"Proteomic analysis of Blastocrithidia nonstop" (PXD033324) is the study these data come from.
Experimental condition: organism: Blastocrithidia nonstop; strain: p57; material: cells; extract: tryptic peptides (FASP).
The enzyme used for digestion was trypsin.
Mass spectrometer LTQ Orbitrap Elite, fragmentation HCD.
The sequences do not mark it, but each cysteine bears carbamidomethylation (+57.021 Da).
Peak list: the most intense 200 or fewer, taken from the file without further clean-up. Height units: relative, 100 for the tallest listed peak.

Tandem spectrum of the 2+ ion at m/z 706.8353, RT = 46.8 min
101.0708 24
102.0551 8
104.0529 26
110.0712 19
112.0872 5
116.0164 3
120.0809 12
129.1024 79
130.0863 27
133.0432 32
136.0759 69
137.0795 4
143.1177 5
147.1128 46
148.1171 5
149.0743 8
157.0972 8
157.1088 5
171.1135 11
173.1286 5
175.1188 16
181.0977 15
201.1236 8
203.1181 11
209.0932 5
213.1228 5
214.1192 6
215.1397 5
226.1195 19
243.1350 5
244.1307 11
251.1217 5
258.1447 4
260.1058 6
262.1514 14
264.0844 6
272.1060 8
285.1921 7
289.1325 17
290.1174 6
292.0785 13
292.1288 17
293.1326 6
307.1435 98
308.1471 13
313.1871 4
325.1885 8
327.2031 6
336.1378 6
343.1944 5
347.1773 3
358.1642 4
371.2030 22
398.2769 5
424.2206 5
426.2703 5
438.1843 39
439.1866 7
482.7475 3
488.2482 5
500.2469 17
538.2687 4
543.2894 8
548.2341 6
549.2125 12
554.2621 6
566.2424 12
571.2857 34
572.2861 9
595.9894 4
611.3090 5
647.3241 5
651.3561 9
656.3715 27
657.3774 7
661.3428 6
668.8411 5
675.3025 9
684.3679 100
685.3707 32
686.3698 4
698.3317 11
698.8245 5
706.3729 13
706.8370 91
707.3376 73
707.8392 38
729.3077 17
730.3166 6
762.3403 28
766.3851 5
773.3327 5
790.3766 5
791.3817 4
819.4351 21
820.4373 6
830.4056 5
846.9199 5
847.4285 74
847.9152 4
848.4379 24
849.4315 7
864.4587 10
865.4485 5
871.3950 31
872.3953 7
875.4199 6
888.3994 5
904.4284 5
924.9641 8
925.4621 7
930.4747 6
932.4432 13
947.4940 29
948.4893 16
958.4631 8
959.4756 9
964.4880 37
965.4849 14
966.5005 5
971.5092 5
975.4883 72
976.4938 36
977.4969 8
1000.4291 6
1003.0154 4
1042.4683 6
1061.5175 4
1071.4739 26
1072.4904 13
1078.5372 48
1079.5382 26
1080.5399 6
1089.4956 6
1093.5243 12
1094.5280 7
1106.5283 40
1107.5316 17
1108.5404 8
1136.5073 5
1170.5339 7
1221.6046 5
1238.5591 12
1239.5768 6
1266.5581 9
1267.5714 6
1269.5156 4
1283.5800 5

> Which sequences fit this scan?
RVDEAIYQMCK
ID confidence: 99%
Runners-up: none

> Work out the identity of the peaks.
147.1128 (y1 +K), 307.1435 (y2 +C), 438.1843 (y3 +M), 566.2424 (y4 +Q), 729.3077 (y5 +Y), 1042.4683 (y8 +EAI), 371.2030 (b3 +RVD), 500.2469 (b4 +E), 571.2857 (b5 +A), 684.3679 (b6 +I), 847.4285 (b7 +Y), 424.2206 (b7(2+)), 975.4883 (b8 +Q), 488.2482 (b8(2+)), 1106.5283 (b9 +M), 1266.5581 (b10 +C), 129.1024 (y1-18), 130.0863 (y1-17), 289.1325 (y2-18), 290.1174 (y2-17), 548.2341 (y4-18), 549.2125 (y4-17), 1238.5591 (y10-18), 554.2621 (b5-17), 830.4056 (b7-17), 958.4631 (b8-17), 1089.4956 (b9-17), 543.2894 (a5), 656.3715 (a6), 819.4351 (a7), 947.4940 (a8), 1078.5372 (a9), 706.8370 (precursor(2+)), 260.1058 (int QM), 264.0844 (int MC-28), 292.0785 (int MC), 292.1288 (int YQ), 101.0708 (Q immonium), 102.0551 (E immonium), 104.0529 (M immonium), 112.0872 (R-17 immonium), 133.0432 (C(cam) immonium), 136.0759 (Y immonium), 137.0795 (Y immonium M+1), 148.1171 (y1 M+1), 293.1326 (int YQ M+1), 308.1471 (y2 M+1), 439.1866 (y3 M+1), 572.2861 (b5 M+1), 657.3774 (a6 M+1), 685.3707 (b6 M+1), 686.3698 (b6 M+2), 707.3376 (precursor(2+) M+1), 707.8392 (precursor(2+) M+2), 730.3166 (y5 M+1), 820.4373 (a7 M+1), 848.4379 (b7 M+1), 948.4893 (a8 M+1), 976.4938 (b8 M+1), 977.4969 (b8 M+2), 1079.5382 (a9 M+1), 1080.5399 (a9 M+2), 1107.5316 (b9 M+1), 1108.5404 (b9 M+2), 1267.5714 (b10 M+1)

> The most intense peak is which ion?
The peak at m/z 684.3679 is the ion b6, which here means the first 6 residues (RVDEAI), charge 1+.

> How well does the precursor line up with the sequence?
Calc. m/z 706.8367, error -2.0 ppm.